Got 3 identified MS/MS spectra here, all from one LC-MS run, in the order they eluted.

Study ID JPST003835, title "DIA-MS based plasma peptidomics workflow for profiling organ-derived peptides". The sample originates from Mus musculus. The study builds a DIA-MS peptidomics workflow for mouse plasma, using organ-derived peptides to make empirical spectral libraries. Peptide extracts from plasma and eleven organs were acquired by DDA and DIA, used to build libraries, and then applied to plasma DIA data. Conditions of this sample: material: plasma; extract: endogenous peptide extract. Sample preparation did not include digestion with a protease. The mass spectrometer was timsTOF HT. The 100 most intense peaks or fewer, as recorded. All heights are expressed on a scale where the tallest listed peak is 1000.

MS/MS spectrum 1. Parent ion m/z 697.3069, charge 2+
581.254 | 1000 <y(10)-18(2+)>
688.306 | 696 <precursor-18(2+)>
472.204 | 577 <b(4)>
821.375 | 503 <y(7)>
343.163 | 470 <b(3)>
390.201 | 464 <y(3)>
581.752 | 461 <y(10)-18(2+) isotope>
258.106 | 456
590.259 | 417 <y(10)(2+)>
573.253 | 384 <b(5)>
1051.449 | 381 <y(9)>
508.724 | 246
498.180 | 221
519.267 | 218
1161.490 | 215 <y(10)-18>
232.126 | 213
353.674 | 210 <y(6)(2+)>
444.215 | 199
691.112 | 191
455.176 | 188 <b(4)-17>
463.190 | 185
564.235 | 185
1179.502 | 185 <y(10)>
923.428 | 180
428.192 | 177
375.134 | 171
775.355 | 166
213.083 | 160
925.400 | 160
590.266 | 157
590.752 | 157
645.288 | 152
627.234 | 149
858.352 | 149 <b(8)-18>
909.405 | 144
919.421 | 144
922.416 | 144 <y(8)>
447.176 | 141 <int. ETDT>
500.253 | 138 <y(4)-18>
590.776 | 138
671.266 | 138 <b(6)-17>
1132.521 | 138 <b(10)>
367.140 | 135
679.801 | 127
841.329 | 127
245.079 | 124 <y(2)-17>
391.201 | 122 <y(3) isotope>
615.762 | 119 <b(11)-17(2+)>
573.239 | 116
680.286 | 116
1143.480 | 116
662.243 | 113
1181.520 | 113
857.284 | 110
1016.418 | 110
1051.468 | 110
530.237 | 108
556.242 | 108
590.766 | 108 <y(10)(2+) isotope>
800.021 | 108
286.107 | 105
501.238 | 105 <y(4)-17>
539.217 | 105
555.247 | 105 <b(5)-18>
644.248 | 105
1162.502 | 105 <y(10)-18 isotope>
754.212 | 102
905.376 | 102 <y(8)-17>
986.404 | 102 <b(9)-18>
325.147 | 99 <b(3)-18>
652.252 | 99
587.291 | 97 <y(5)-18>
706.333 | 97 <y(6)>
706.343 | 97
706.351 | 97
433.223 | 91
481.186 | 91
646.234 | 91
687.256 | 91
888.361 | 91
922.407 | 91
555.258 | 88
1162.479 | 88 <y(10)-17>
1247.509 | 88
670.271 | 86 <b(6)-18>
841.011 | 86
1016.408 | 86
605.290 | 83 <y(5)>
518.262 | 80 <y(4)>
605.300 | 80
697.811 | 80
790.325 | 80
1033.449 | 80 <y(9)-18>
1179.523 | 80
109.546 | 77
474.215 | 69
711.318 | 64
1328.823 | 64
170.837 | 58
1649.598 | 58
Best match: DVQETDTSQKDQ
ID confidence: almost certain
Monoisotopic mass: 1392.6005 Da | Share of listed intensity explained: 52% | Backbone bonds with an ion: 9 of 11

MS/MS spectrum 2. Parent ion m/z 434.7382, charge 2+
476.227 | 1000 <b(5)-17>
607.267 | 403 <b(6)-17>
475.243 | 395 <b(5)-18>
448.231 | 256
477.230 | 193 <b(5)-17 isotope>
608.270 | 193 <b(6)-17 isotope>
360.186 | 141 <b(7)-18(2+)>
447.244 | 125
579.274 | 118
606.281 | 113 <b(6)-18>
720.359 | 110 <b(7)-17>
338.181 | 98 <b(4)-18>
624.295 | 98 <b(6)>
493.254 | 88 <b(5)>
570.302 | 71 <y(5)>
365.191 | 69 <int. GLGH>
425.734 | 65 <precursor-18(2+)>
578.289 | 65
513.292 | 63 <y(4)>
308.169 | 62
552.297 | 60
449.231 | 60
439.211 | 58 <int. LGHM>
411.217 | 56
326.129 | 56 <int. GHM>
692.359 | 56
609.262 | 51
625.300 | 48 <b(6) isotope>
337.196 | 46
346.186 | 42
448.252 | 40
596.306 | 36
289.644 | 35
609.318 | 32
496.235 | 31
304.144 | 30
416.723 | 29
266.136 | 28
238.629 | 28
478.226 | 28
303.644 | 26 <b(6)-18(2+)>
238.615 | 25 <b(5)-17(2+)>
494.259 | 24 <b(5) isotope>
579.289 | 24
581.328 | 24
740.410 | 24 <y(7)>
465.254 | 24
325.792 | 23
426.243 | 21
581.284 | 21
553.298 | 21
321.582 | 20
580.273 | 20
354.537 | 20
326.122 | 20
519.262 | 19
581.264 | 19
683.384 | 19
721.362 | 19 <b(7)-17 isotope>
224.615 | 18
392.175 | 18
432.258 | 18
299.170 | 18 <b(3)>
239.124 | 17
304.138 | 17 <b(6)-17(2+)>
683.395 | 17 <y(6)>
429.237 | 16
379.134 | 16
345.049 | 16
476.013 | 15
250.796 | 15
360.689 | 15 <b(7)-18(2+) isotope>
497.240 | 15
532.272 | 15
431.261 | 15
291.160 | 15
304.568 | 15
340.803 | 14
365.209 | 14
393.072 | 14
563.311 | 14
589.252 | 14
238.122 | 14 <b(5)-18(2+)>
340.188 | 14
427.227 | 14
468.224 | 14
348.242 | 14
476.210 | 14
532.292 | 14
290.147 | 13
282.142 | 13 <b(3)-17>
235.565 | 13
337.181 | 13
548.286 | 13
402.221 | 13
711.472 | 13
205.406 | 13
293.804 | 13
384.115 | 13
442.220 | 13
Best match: QGLGHMLL
ID confidence: almost certain
Monoisotopic mass: 867.4637 Da | Share of listed intensity explained: 62% | Backbone bonds with an ion: 6 of 7

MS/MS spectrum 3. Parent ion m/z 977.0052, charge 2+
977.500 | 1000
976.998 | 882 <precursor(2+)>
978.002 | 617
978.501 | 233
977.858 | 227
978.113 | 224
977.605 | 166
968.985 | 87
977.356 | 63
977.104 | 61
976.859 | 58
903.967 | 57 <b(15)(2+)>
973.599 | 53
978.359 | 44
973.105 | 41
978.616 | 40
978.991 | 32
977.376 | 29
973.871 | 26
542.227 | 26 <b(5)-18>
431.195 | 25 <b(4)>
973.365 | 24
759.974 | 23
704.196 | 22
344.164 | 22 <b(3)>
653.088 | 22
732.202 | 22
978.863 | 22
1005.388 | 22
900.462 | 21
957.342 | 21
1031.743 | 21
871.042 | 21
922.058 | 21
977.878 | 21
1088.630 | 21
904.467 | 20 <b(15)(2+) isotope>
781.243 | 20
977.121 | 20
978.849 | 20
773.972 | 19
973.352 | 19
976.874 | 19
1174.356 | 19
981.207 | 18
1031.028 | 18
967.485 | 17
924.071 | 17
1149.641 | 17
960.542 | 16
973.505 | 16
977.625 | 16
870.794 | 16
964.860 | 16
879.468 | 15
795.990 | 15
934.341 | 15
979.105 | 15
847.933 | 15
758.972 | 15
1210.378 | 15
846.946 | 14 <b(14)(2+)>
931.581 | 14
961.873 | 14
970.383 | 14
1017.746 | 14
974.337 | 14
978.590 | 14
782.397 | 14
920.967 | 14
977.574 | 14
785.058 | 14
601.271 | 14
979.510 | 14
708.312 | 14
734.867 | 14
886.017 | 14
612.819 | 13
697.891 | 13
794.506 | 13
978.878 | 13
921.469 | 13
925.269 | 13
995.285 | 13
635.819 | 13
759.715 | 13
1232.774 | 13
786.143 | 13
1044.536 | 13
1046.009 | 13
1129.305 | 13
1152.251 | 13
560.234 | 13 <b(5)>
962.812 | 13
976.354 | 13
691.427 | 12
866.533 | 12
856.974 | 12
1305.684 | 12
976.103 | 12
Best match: [+42.0106]-AMVSEFLKQARFLENQ
ID confidence: highly likely
Monoisotopic mass: 1951.9826 Da | Share of listed intensity explained: 20% | Backbone bonds with an ion: 5 of 15